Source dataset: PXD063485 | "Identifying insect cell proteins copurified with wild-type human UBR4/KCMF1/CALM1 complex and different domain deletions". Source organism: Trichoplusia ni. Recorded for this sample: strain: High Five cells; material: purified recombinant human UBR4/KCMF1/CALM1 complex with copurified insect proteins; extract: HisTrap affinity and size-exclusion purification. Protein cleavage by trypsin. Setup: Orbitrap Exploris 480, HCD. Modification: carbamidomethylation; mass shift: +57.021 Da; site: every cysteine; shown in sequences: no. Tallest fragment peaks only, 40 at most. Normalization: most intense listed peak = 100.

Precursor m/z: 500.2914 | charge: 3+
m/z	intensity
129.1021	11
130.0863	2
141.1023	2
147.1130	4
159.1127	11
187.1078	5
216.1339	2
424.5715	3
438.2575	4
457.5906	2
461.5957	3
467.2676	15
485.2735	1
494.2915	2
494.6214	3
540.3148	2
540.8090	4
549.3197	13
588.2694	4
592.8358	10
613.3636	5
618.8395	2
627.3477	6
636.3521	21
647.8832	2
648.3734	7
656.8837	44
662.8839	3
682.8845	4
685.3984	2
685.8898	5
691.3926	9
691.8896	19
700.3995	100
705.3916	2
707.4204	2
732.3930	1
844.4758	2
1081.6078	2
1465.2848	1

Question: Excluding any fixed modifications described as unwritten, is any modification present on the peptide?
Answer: No, none.

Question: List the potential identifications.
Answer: VSSKPRHGRLYAK
Assignment confidence: high, 99%
Could also be: none in contention

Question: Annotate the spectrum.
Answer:
129.1021 → y1-H2O
130.0863 → y1-NH3
147.1130 → y1
159.1127 → a2
187.1078 → b2
216.1339 → int. SK
438.2575 → y11^3
467.2676 → y12^3
494.6214 → precursor-NH3^3
540.8090 → y9-NH3^2
549.3197 → y9^2
613.3636 → y10^2
647.8832 → y11-H2O^2
648.3734 → y11-NH3^2
656.8837 → y11^2
691.3926 → y12-H2O^2
691.8896 → y12-NH3^2
700.3995 → y12^2
707.4204 → y6
844.4758 → y7